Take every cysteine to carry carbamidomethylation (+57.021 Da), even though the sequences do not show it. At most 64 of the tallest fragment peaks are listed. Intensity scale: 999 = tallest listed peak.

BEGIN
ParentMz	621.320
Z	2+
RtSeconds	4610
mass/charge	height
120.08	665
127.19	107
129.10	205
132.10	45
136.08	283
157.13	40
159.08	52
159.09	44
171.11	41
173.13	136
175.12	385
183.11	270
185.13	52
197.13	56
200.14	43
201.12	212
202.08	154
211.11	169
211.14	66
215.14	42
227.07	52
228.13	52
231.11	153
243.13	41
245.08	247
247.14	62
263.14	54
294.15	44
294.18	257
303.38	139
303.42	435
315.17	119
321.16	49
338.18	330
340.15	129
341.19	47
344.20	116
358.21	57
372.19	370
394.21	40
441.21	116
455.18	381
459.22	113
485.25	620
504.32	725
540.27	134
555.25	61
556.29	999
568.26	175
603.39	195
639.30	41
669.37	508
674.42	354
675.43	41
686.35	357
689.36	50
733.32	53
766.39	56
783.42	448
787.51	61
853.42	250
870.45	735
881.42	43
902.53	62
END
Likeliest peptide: [-17.0265]-QFLSNLAFYR - 0.99
Bonds covered: 7 of 9
Explained peaks: 120.08 -> imm. F | 136.08 -> imm. Y | 157.13 -> internal-LA-CO | 173.13 -> internal-LS-CO | 175.12 -> y(1) | 183.11 -> internal-LS-H2O | 185.13 -> internal-LA | 200.14 -> internal-NL-CO | 201.12 -> internal-LS | 202.08 -> internal-SN | 228.13 -> internal-NL | 231.11 -> a(2) | 315.17 -> internal-LSN | 321.16 -> y(2)-NH3 | 338.18 -> y(2) | 344.20 -> a(3) | 372.19 -> b(3) | 441.21 -> b(4)-H2O | 459.22 -> b(4) | 485.25 -> y(3) | 555.25 -> b(5)-H2O | 556.29 -> y(4) | 669.37 -> y(5) | 686.35 -> b(6) | 766.39 -> y(6)-NH3 | 783.42 -> y(6) | 853.42 -> y(7)-NH3 | 870.45 -> y(7)

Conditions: Cleaved with trypsin. The fragments were produced by HCD.